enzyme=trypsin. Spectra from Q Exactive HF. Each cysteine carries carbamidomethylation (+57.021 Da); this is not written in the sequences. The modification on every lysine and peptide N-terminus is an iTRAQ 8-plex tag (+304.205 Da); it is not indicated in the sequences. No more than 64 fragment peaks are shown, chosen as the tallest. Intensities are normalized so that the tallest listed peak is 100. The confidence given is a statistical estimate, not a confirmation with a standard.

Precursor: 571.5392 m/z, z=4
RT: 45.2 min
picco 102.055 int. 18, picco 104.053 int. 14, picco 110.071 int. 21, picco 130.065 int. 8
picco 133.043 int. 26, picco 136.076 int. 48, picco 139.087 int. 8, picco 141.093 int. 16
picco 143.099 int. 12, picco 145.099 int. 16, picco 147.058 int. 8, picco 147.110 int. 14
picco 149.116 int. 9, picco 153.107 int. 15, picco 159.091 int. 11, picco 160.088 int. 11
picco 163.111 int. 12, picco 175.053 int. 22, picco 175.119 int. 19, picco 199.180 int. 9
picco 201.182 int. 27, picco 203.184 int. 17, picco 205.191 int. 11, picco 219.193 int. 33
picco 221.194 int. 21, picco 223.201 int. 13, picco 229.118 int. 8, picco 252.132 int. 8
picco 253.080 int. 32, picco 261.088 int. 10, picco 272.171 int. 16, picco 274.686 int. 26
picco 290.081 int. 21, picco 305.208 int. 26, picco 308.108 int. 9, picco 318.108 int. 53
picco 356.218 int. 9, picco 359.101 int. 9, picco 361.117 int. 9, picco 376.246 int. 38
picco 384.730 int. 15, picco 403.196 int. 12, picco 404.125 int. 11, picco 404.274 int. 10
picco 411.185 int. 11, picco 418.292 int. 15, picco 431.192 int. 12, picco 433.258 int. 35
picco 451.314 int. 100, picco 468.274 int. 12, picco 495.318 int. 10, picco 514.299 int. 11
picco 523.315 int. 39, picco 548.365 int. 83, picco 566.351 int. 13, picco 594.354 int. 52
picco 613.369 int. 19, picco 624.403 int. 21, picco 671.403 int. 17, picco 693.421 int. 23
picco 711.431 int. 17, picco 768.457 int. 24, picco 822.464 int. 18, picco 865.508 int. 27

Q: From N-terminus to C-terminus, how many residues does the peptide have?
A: 14 residues long.

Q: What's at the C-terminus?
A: Residue: lysine (K).

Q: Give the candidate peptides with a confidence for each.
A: AFAVEFCECPPGYK
Posterior probability: 99%

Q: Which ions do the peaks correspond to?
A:
  451.314 y1
  671.403 y3
  768.457 y4
  384.730 y4++
  865.508 y5
  433.258 y5++
  376.246 b1
  523.315 b2
  594.354 b3
  693.421 b4
  822.464 b5
  495.318 a2
  566.351 a3
  252.132 int. PPG
  102.055 imm(E)
  133.043 imm(C(cam))
  136.076 imm(Y)

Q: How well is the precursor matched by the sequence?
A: Referenced to the computed m/z of 571.5404, the error is -2.1 ppm.

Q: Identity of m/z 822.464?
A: m/z 822.464 is labelled b5, which refers to the first 5 residues (AFAVE), charge 1+.